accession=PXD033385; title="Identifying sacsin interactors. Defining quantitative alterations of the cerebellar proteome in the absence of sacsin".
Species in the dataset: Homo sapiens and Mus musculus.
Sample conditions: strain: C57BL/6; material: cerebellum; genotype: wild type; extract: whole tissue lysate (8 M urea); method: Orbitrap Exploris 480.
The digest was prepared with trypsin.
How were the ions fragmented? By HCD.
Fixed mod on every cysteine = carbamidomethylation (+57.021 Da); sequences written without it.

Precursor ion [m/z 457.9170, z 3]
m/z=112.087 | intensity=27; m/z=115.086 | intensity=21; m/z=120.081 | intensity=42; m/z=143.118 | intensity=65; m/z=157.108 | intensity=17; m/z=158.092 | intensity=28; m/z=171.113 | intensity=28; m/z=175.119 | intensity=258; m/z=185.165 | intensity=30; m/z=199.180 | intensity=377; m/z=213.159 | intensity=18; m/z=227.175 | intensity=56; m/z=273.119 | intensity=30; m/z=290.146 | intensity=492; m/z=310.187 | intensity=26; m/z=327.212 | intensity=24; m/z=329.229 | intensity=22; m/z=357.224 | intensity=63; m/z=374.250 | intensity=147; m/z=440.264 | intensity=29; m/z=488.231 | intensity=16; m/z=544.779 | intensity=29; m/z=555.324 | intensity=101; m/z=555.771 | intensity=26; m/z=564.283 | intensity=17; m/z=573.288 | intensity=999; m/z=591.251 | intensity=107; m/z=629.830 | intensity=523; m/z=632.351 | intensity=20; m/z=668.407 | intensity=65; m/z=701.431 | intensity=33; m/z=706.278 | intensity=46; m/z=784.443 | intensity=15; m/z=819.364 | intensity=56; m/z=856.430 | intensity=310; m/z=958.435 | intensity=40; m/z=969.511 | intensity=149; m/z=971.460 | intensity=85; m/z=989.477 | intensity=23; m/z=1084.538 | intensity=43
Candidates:
  LLGIRLDWDDR [0.99]
Mods: none; Formula: C61H98N18O18; Calculated mass: 1370.7306 Da; Intensity explained: 72%; Bonds covered: 9 of 10; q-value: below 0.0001; Order taken from the database: W8-D9
Fragment annotation: 573.288 is y9++, 629.830 is y10++, 290.146 is y2+, 199.180 is a2+, 175.119 is y1+, 591.251 is y4+, 143.118 is int. LG-CO, 227.175 is b2+, 819.364 is y6+, 706.278 is y5+, 958.435 is y7-NH3+, 273.119 is y2-NH3+, 544.779 is y8++, 171.113 is int. LG, 158.092 is y1-NH3+, 112.087 is immonium R-NH3, 327.212 is int. GIR, 564.283 is y9-H2O++, 157.108 is y1-H2O+, 488.231 is y7++